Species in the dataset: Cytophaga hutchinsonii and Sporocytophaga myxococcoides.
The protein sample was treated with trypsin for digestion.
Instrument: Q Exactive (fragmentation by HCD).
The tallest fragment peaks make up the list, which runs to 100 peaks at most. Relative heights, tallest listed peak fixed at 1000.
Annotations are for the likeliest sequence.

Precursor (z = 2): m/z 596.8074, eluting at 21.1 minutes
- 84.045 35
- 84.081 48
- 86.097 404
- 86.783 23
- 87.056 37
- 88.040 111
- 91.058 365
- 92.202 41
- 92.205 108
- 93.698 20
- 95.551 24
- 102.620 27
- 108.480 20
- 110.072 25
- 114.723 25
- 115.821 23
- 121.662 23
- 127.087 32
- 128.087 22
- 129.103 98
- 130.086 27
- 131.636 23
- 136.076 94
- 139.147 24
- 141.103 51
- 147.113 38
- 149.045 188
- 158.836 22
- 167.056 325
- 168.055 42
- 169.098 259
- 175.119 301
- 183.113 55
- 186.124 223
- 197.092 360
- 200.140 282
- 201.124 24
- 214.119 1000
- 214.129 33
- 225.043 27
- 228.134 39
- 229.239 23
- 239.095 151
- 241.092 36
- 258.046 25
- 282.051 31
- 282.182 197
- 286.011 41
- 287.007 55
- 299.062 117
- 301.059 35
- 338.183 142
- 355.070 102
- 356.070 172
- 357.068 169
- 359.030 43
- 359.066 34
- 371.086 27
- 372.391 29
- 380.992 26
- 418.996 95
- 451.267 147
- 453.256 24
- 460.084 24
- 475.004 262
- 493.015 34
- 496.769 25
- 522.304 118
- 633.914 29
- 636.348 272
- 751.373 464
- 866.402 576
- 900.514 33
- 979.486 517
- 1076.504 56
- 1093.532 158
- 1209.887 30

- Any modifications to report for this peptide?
  The answer is no.

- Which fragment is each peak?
  175.119	y_1
338.183	y_2
451.267	y_3
522.304	y_4
636.348	y_5
751.373	y_6
866.402	y_7
979.486	y_8
1093.532	y_9
214.119	b_2
1076.504	y_9-NH3
197.092	b_2-NH3
186.124	a_2
200.140	NL-CO internal
228.134	NL internal
86.097	L/I immonium
87.056	N immonium
88.040	D immonium
136.076	Y immonium

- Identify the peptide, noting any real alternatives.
  1. VNLDDNALYR (very high)